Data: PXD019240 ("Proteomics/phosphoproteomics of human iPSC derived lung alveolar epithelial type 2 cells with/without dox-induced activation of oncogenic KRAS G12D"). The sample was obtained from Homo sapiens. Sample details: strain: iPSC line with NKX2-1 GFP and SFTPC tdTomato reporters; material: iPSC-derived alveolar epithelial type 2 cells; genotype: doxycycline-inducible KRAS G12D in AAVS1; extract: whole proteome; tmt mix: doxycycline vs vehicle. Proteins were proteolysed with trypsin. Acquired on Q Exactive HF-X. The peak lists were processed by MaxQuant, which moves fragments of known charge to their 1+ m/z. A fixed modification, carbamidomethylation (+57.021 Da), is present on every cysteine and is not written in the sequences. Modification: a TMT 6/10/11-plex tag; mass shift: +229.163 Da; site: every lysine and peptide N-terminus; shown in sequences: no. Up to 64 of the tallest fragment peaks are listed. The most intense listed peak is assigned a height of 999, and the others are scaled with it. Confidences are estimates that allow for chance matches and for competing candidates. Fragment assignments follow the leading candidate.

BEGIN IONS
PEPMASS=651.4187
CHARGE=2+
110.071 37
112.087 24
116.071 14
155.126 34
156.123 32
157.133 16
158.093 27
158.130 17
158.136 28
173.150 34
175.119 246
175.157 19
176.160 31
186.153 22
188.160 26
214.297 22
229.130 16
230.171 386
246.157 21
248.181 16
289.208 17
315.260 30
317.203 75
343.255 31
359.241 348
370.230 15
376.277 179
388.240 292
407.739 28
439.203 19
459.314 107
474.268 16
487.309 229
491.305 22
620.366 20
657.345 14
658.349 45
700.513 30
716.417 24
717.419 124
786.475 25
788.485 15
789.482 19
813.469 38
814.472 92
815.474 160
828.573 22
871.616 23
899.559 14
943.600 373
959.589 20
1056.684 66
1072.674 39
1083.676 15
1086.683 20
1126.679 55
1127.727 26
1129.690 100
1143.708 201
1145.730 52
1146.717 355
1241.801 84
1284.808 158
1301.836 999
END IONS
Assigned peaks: y1 at 175.119 | y2 at 246.157 | y3 at 359.241 | y4 at 474.268 | y6 at 959.589 | b1 at 343.255 | b2 at 700.513 | b3 at 828.573 | b4 at 943.600 | b5 at 1056.684 | b6 at 1127.727 | y1-NH3 at 158.093 | y2-NH3 at 229.130 | a1 at 315.260 | parent at 1301.836 | imm(R-NH3) at 112.087 | whole tag at 230.171
Peptide candidates: {"LKQDIAR": "high"}
Elemental formula: C52[13C]8H106N14[15N]2O15; Theoretical neutral mass: 1300.8233 Da; Intensity explained: 47%; Cleavages seen: 6 of 6; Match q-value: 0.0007; Species: Homo sapiens; Stretches of unproven order: none